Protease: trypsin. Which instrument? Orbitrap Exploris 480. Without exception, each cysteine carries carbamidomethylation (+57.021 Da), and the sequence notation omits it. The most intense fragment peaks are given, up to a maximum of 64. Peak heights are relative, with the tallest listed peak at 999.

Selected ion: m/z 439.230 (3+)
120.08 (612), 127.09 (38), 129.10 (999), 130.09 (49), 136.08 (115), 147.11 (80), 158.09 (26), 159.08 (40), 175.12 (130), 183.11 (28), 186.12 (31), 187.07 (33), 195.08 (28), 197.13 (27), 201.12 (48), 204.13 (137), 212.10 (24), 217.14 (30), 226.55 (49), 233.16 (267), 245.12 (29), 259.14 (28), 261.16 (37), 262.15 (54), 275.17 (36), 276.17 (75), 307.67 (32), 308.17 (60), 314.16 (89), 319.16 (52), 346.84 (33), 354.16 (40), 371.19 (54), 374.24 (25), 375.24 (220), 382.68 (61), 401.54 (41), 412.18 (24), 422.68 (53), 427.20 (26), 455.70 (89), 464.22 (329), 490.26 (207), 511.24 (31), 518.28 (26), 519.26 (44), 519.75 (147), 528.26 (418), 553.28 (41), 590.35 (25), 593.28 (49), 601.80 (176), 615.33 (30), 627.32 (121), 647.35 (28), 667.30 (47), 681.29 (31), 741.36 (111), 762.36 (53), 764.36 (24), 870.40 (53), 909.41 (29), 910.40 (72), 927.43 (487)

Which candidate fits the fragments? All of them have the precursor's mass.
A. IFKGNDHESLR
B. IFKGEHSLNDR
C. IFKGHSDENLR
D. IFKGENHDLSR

D, which is IFKGENHDLSR. Matches among the b and y ions: 8 for A, 10 for B, 7 for C and 14 for D.

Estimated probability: 99%
Explained peaks: 175.12 [y1]; 262.15 [y2]; 375.24 [y3]; 490.26 [y4]; 627.32 [y5]; 314.16 [y5^2]; 741.36 [y6]; 371.19 [y6^2]; 870.40 [y7]; 927.43 [y8]; 464.22 [y8^2]; 528.26 [y9^2]; 601.80 [y10^2]; 401.54 [y10^3]; 261.16 [b2]; 158.09 [y1-17]; 245.12 [y2-17]; 427.20 [y7-17^2]; 909.41 [y8-18]; 910.40 [y8-17]; 455.70 [y8-17^2]; 519.75 [y9-17^2]; 593.28 [y10-17^2]; 186.12 [b3-18^2]; 519.26 [b9-17^2]; 233.16 [a2]; 159.08 [GE-28 internal]; 183.11 [LS-18 internal]; 187.07 [GE internal]; 201.12 [LS internal]; 276.17 [FK internal]; 120.08 [immonium F]